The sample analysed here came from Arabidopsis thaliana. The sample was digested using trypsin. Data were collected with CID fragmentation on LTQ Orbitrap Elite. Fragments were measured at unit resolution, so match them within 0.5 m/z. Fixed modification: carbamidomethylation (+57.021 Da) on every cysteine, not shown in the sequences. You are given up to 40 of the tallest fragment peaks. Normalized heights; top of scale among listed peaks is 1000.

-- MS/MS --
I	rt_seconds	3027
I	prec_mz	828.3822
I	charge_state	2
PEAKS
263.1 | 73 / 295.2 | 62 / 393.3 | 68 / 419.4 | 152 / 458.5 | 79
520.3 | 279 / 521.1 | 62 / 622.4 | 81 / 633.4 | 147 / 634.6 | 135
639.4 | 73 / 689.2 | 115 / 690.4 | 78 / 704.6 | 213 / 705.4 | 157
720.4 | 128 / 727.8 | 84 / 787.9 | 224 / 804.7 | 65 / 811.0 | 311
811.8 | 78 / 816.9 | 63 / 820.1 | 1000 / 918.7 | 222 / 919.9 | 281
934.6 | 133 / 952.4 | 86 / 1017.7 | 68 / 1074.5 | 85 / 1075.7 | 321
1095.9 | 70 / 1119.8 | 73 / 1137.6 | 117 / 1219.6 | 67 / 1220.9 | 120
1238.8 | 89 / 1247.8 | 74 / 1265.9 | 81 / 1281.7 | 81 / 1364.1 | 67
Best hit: M[+15.9949]DEW[+3.9949]GVDVALTGSQK (strong)
PTMs: oxidation on M1 and oxidation to kynurenine on W4
Formula: C69H110N18O27S
Calculated mass: 1654.7509 Da
Precursor error: -0.6 ppm
Share of listed intensity explained: 32%
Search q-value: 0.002
Neutral mass: 1654.750 Da
Annotation: 419.4 is y4, 520.3 is y5, 633.4 is y6, 704.6 is y7, 918.7 is y9, 1017.7 is y10, 1074.5 is y11, 263.1 is b2, 639.4 is b5, 952.4 is b8, 393.3 is y8-H2O 2+, 1247.8 is y12-NH3, 720.4 is b6-H2O, 934.6 is b8-H2O, 1219.6 is b11-H2O